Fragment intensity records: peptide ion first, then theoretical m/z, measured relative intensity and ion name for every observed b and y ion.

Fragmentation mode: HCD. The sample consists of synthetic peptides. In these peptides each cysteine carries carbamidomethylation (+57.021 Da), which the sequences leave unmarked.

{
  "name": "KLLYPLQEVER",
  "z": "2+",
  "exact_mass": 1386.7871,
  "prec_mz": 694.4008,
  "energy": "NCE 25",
  "peaks": [[175.119, 5, "y1"], [242.186, 10, "b2"], [355.270, 15, "b3"], [403.230, 3, "y3"], [435.738, 7, "y7^2"], [517.269, 5, "y8^2"], [518.334, 37, "b4"], [532.273, 2, "y4"], [630.353, 2, "y10^2"], [660.331, 3, "y5"], [728.471, 1, "b6"], [773.415, 3, "y6"], [870.468, 100, "y7"], [985.572, 2, "b8"], [1033.531, 38, "y8"], [1146.615, 38, "y9"], [1213.683, 2, "b10"], [1259.699, 16, "y10"]]
}

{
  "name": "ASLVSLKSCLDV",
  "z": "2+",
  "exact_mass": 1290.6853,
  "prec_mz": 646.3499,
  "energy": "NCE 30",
  "peaks": [[118.086, 12, "y1"], [159.076, 9, "b2"], [233.113, 35, "y2"], [272.160, 40, "b3"], [371.229, 15, "b4"], [458.261, 5, "b5"], [473.755, 4, "b9^2"], [571.345, 4, "b6"], [593.260, 4, "y5"], [721.355, 27, "y6"], [786.472, 4, "b8"], [834.439, 19, "y7"], [921.471, 100, "y8"], [946.503, 9, "b9"], [1020.539, 36, "y9"], [1059.587, 6, "b10"], [1133.623, 4, "y10"], [1174.614, 10, "b11"]]
}

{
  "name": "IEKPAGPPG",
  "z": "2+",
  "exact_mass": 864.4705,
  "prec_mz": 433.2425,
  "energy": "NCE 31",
  "peaks": [[173.092, 100, "y2"], [243.134, 37, "b2"], [270.145, 73, "y3"], [327.166, 21, "y4"], [347.200, 13, "b7^2"], [495.256, 66, "y6"], [596.340, 72, "b6"], [623.351, 95, "y7"], [752.394, 81, "y8"]]
}